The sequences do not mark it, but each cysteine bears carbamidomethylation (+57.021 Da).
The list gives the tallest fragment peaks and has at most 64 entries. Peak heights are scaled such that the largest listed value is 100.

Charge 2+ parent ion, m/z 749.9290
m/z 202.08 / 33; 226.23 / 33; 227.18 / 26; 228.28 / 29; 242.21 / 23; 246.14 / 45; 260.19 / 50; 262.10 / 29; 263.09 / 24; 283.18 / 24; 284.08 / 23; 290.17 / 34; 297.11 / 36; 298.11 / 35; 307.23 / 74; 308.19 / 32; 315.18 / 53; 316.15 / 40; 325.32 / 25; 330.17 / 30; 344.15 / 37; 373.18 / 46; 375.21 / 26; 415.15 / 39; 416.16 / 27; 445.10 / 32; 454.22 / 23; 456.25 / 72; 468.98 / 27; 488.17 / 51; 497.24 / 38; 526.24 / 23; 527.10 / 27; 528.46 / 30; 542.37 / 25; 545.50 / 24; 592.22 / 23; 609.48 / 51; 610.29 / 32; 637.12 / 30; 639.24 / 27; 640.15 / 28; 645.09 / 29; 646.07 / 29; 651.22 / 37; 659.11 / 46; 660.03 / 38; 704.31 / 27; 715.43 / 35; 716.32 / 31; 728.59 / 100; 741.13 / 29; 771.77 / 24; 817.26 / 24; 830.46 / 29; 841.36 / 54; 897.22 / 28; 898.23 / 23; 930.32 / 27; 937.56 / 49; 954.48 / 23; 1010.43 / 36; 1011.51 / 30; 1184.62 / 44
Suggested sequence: NKSDLTPAAIEVLK
Estimated probability: 90%
Competing matches: none
Modified residues: none | Elemental formula: C66H115N17O22 | Calculated monoisotopic mass: 1497.8403 Da | Share of listed intensity explained: 12% | Neutral mass: 1497.843 Da
Peak assignments: 242.21 y2-H2O; 260.19 y2; 330.17 b3; 445.10 b4; 488.17 y4; 659.11 b6; 741.13 prec-H2O++

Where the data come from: Sampled organism(s): Bacillus subtilis subsp. subtilis NCIB 3610 = ATCC 6051 = DSM 10. Digest: trypsin. Fragmentation = HCD. Fragment masses are of low resolution, good to about 0.5 m/z.